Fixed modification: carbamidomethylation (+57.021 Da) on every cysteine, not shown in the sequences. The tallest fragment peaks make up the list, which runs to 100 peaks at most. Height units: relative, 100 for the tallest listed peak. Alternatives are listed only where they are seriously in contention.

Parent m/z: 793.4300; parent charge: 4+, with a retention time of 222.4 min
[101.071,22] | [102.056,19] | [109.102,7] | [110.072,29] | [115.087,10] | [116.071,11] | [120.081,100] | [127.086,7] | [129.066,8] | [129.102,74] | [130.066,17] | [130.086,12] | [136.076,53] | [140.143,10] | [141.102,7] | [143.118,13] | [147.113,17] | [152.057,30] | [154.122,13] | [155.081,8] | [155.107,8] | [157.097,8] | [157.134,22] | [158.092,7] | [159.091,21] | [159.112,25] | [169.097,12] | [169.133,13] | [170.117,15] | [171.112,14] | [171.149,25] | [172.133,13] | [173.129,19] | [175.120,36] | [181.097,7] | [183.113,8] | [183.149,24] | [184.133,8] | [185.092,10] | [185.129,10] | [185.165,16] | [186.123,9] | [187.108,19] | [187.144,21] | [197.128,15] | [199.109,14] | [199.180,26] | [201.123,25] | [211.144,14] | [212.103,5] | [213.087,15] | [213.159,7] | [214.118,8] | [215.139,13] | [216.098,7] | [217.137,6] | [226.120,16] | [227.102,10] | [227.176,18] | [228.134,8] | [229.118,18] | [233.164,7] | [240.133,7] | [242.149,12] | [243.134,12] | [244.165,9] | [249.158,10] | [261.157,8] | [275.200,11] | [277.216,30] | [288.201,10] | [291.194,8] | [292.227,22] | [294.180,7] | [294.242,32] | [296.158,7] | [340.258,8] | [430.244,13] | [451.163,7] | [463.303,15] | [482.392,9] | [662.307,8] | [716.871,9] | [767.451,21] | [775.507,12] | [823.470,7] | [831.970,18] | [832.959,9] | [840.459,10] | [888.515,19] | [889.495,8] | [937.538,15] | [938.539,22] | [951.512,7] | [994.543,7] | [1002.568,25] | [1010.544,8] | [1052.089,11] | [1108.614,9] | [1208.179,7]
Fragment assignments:
m/z 102.056: Imm-E
m/z 110.072: Imm-H
m/z 158.092: y1-NH3+
m/z 159.112: a2+
m/z 169.097: b2-H2O+
m/z 175.120: y1+
m/z 187.108: b2+
m/z 228.134: y6+++
m/z 767.451: y14++
m/z 823.470: y15-NH3++
m/z 831.970: y15++
m/z 888.515: y16++
m/z 1002.568: y18++
m/z 1052.089: y19++
Top hit: SVDPENNPTLVEVLEGVVRLPETVHTAVR picked at isotope +1
Posterior probability: 90%
Chemical formula: C138H229N39O46
Intensity explained: 17%
Species: Homo sapiens
Precursor neutral mass: 3169.691 Da (M+1 peak)

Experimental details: Taxon: Homo sapiens. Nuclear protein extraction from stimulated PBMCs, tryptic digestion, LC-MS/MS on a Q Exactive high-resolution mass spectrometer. Recorded for this sample: material: peripheral blood mononuclear cells; treatment: inflammatory stimulation; extract: nuclear proteins; method: Q Exactive LC-MS/MS. Enzyme: trypsin. Dissociation method: HCD.